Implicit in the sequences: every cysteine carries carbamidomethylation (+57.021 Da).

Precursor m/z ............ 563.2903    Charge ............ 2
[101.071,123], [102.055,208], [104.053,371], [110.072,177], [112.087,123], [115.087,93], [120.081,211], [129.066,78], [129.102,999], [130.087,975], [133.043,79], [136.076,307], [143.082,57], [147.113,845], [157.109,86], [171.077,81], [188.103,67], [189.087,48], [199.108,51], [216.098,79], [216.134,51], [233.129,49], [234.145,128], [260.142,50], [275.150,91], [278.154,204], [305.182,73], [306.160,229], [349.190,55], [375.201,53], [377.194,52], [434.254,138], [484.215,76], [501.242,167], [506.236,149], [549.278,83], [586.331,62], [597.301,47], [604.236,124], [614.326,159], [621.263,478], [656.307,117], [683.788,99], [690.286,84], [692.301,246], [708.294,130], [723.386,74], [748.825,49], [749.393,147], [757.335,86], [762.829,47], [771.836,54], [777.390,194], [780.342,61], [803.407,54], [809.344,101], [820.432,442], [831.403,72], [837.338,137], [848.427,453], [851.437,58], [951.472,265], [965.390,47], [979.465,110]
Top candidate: NTERIYAMK (0.99)
PTMs: none
Elemental formula: C48H80N14O15S
Error: +1.1 ppm
Explained intensity: 61%
Bonds covered: 6 of 8
Taxon: Mus musculus
Residues the ladder does not order: N1-T2, E3-R4
Identified fragments: 147.113 = y1 | 278.154 = y2 | 349.190 = y3 | 216.098 = b2 | 501.242 = b4 | 614.326 = b5 | 777.390 = b6 | 848.427 = b7 | 979.465 = b8 | 129.102 = y1-H2O | 130.087 = y1-NH3 | 260.142 = y2-H2O | 484.215 = b4-NH3 | 597.301 = b5-NH3 | 831.403 = b7-NH3 | 188.103 = a2 | 586.331 = a5 | 749.393 = a6 | 820.432 = a7 | 951.472 = a8 | 102.055 = immonium E | 104.053 = immonium M | 112.087 = immonium R-NH3 | 136.076 = immonium Y
Another precursor seems to contribute: RYGEDSEQFRDASK [z=3] - 234.145 = y2 | 305.182 = y3 | 377.194 = b3 | 506.236 = b4 | 621.263 = b5 | 708.294 = b6 | 837.338 = b7 | 851.437 = y7

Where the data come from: The sample was taken from Mus musculus. Conditions of this sample: fraction: SAX fraction pH 11. Proteolytic enzyme: trypsin. The spectra were recorded with HCD fragmentation.